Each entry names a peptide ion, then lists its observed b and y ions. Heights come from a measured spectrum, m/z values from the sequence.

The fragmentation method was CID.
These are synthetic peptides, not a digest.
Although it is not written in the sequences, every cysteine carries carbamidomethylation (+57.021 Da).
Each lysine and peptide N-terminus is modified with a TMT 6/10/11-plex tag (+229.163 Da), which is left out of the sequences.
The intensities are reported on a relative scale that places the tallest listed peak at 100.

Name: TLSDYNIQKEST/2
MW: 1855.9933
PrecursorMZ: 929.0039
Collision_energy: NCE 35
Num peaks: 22
331.218 11 b1
444.302 14 b2
524.795 3 y7 2+
531.334 14 b3
606.327 2 y8 2+
646.361 100 b4
663.841 5 y9 2+
693.398 11 y4
707.357 6 y10 2+
761.438 8 b9 2+
763.899 21 y11 2+
809.424 15 b5
821.457 12 y5
825.959 12 b10 2+
869.475 12 b11 2+
934.541 3 y6
1036.551 2 b7
1048.584 15 y7
1211.647 92 y8
1326.674 12 y9
1413.706 21 y10
1526.790 11 y11

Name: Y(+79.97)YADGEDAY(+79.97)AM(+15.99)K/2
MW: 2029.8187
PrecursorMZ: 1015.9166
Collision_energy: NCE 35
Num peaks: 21
376.276 10 y1
473.200 7 b1
523.311 2 y2
594.348 5 y3
636.263 6 b2
707.300 7 b3
822.327 100 b4
837.378 5 y4
879.349 5 b5
908.415 30 y5
1008.391 3 b6
1023.442 3 y6
1123.418 41 b7
1194.455 5 b8
1209.506 57 y8
1324.533 5 y9
1395.570 4 y10
1437.485 6 b9
1508.522 4 b10
1558.633 5 y11
1655.557 4 b11

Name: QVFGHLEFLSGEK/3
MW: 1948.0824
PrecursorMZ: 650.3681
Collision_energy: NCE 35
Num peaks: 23
376.276 26 y1
399.727 23 b5 2+
456.269 26 b6 2+
457.297 2 b2
505.318 17 y2
519.787 2 y7 2+
520.790 89 b7 2+
562.340 54 y3
576.329 3 y8 2+
594.324 100 b8 2+
604.366 4 b3
661.387 5 b4
694.382 22 b10 2+
722.893 8 b11 2+
762.456 25 y5
787.414 30 b12 2+
796.438 2 y12 2+
798.446 11 b5
909.524 15 y6
911.530 4 b6
1038.567 10 y7
1040.573 2 b7
1151.651 1 y8

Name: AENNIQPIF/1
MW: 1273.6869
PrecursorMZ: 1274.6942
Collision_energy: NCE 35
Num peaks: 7
430.250 3 b2
544.293 4 b3
658.336 20 b4
771.420 33 b5
899.478 100 b6
996.531 6 b7
1109.615 41 b8

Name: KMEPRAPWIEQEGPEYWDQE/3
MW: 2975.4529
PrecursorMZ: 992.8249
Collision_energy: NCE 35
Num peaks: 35
391.146 3 y3
424.259 14 b3 2+
550.836 8 b5 2+
577.225 5 y4
586.355 5 b6 2+
587.428 4 b1
634.881 1 b7 2+
718.469 3 b2
727.921 19 b8 2+
740.289 10 y5
784.463 25 b9 2+
847.511 20 b3
848.984 48 b10 2+
869.331 3 y6
913.013 25 b11 2+
944.564 70 b4
966.384 11 y7
977.535 38 b12 2+
1006.045 42 b13 2+
1023.405 14 y8
1054.572 5 b14 2+
1065.482 4 y17 2+
1100.665 3 b5
1119.093 100 b15 2+
1152.448 5 y9
1171.702 3 b6
1200.625 58 b16 2+
1268.755 1 b7
1280.507 6 y10
1293.664 61 b17 2+
1351.178 61 b18 2+
1409.549 6 y11
1415.207 3 b19 2+
1454.834 3 b8
1522.633 3 y12

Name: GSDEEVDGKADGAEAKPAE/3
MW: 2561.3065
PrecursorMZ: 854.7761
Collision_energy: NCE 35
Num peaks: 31
316.150 1 y3
472.766 2 y7 2+
489.251 15 b3
618.293 3 b4
673.408 5 y4
688.359 8 b9 2+
723.877 7 b10 2+
744.445 11 y5
747.336 7 b5
772.938 5 y11 2+
781.391 100 b11 2+
801.449 83 y12 2+
809.902 3 b12 2+
845.420 2 b13 2+
846.404 2 b6
858.962 1 y13 2+
873.488 4 y6
908.496 6 y14 2+
909.942 14 b14 2+
944.525 3 y7
945.460 5 b15 2+
961.431 46 b7
973.018 5 y15 2+
1001.547 37 y8
1018.453 1 b8
1037.539 14 y16 2+
1116.573 4 y9
1124.089 5 b16 2+
1187.611 3 y10
1446.748 2 b10
1561.775 2 b11